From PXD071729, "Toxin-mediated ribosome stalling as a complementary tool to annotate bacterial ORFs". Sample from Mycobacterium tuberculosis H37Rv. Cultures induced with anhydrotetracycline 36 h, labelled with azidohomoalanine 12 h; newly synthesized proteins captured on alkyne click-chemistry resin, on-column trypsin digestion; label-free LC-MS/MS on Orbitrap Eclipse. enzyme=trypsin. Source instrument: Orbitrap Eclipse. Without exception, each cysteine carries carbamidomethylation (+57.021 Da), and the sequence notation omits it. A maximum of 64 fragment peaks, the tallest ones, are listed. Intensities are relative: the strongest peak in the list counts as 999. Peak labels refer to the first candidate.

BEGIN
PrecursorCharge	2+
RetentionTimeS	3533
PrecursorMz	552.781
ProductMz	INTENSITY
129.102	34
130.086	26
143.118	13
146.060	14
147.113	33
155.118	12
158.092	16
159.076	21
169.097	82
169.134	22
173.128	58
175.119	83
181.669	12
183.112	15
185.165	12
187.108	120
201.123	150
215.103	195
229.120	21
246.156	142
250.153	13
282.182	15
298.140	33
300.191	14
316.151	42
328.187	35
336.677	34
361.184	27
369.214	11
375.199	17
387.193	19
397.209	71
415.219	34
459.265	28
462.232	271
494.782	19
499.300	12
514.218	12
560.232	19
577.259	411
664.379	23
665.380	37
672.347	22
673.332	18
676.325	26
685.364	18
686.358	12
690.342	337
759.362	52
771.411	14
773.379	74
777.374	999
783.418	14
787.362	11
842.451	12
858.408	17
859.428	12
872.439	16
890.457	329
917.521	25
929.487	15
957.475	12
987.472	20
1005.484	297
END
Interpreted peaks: 175.119 [y1 +R], 246.156 [y2 +A], 375.199 [y3 +E], 462.232 [y4 +S], 577.259 [y5 +D], 690.342 [y6 +L], 777.374 [y7 +S], 890.457 [y8 +I], 1005.484 [y9 +D], 215.103 [b2 +VD], 328.187 [b3 +I], 415.219 [b4 +S], 158.092 [y1-NH3], 560.232 [y5-NH3], 759.362 [y7-H2O], 987.472 [y9-H2O], 397.209 [b4-H2O], 187.108 [a2], 300.191 [a3], 173.128 [internal-IS-CO], 183.112 [internal-IS-H2O], 201.123 [internal-IS], 229.120 [internal-DI], 298.140 [internal-DIS-H2O], 316.151 [internal-DIS]
Peptide: VDISLDSEAR
Probability correct: 0.99
Calculated mass: 1103.5459 Da; Share of listed intensity explained: 82%; Bond coverage: 9 of 9; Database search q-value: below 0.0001; Protein match: Glutaredoxin-like protein NrdH (nrdH, I6YB06); Observed mass: 1103.547 Da; Order not shown by the fragments: none